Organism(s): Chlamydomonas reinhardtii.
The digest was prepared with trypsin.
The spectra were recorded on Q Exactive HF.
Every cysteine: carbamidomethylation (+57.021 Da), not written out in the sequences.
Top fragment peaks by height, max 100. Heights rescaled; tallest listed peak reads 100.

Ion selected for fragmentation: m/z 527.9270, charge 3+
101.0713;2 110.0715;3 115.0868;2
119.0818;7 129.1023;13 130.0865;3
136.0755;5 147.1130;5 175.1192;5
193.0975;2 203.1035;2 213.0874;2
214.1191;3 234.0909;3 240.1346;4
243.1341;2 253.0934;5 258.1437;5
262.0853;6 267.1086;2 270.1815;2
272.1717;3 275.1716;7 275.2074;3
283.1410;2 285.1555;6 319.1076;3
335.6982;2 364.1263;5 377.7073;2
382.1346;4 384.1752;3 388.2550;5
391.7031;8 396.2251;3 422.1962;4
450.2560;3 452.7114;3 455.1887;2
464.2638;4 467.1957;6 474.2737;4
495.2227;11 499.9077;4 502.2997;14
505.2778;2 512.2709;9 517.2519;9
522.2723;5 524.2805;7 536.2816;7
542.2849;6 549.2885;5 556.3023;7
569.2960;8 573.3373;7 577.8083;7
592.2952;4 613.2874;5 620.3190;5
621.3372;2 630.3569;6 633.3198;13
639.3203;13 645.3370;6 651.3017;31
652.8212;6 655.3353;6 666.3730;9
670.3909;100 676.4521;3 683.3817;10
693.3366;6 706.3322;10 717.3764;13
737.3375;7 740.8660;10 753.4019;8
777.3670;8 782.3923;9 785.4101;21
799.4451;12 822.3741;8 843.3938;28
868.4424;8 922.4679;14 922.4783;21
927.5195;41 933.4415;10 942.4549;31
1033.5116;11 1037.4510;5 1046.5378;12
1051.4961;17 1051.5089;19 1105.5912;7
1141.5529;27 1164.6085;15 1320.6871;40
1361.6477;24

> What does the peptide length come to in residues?
A total of 15 residues.

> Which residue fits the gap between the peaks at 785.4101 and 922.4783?
They sit 137.0682 apart, and that matches histidine (H) (residue mass 137.0589).

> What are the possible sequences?
TCGVIEHDPAGGIQK - 99%

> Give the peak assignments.
101.0713 = imm. Q | 110.0715 = imm. H | 129.1023 = y1-H2O | 130.0865 = y1-NH3 | 147.1130 = y1 | 234.0909 = a2 | 258.1437 = y2-NH3 | 262.0853 = b2 | 270.1815 = internal GVI | 275.1716 = y2 | 283.1410 = internal PAGG | 319.1076 = b3 | 335.6982 = y7(2+) | 364.1263 = internal EHD-H2O | 382.1346 = internal EHD | 388.2550 = y3 | 396.2251 = internal PAGGI | 495.2227 = internal IEHD | 502.2997 = y5 | 517.2519 = y10-H2O(2+) | 524.2805 = internal PAGGIQ | 556.3023 = y6-NH3 | 573.3373 = y6 | 670.3909 = y7 | 740.8660 = y14(2+) | 785.4101 = y8 | 922.4783 = y9 | 1033.5116 = y10-H2O | 1051.5089 = y10 | 1164.6085 = y11 | 1320.6871 = y13